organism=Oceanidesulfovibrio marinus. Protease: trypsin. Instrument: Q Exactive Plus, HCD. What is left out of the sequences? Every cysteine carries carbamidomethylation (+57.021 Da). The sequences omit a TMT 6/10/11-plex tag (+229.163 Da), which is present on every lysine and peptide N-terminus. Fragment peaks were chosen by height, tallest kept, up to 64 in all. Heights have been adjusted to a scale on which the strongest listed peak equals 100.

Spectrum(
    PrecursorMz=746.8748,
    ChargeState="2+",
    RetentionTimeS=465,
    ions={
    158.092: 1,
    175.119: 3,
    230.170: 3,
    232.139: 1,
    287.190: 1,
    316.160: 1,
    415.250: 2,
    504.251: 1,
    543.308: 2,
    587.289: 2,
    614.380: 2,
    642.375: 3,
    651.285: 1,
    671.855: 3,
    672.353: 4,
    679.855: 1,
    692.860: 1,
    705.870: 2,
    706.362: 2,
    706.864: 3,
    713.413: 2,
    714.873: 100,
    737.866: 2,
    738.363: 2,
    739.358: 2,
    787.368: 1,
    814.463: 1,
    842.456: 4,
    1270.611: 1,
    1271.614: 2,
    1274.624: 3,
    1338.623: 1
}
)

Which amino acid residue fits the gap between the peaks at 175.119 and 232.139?
The gap equals 57.020 and corresponds to glycine (G), which has a residue mass of 57.021.

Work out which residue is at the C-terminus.
Arginine, symbol R.

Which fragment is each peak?
  175.119 y1 +R
  232.139 y2 +G
  504.251 y5 +GNT
  651.285 y6 +M(ox)
  287.190 b1 +G
  415.250 b2 +Q
  543.308 b3 +Q
  642.375 b4 +V
  713.413 b5 +A
  842.456 b6 +E
  158.092 y1-NH3
  316.160 y3-NH3
  587.289 y6-CH4SO
  787.368 y8-CH4SO
  614.380 a4
  814.463 a6
  714.873 p-CH4SO(2+)
  737.866 p-H2O(2+)
  738.363 p-NH3(2+)
  230.170 cleaved tag

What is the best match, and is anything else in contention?
GQQVAEM(ox)GNTGR 99%